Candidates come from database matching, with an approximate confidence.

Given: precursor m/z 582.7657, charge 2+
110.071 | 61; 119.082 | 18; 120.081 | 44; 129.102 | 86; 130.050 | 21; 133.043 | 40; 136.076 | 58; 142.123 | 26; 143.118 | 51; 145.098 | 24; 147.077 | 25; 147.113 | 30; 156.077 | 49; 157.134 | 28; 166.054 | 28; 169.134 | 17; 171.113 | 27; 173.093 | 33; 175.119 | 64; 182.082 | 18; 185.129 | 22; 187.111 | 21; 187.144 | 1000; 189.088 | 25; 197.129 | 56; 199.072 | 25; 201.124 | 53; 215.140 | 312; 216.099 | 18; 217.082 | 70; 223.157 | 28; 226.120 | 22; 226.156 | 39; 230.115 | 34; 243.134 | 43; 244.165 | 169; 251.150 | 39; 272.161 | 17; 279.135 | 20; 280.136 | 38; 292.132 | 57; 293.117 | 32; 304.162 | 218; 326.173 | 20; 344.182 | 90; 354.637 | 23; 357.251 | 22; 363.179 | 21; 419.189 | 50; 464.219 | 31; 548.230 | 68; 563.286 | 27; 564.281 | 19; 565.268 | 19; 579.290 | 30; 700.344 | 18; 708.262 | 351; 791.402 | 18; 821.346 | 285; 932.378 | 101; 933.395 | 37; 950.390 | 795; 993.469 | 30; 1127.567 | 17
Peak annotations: 133.04 (imm. C(cam)), 175.12 (y(1)), 187.14 (a(2)), 197.13 (b(2)-H2O), 215.14 (b(2)), 243.13 (int(IE)), 304.16 (y(2)), 326.17 (b(3)-H2O), 344.18 (b(3)), 354.64 (y(5)^2+), 419.19 (y(3)), 548.23 (y(4)), 708.26 (y(5)), 821.35 (y(6)), 932.38 (y(7)-H2O), 950.39 (y(7))
Top candidate: TIEIC(cam)EDER (0.99)
Modifications: carbamidomethylation on C5; Elemental formula: C46H77N13O20S; Calculated monoisotopic mass: 1163.5129 Da; Precursor mass error: +3.4 ppm; Matched intensity: 68%; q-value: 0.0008; From protein: DEAD (Asp-Glu-Ala-Asp) box polypeptide 41 (si:ch1073-75o15.3, E9QFV1); Protein positions: 128-136; Order not shown by the fragments: T1-I2

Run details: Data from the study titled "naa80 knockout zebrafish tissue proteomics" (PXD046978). This sample is of Danio rerio origin. Experimental condition: material: gut; genotype: wild type. Protein cleavage by trypsin. MS instrument: Orbitrap Exploris 480 | fragmentation: HCD.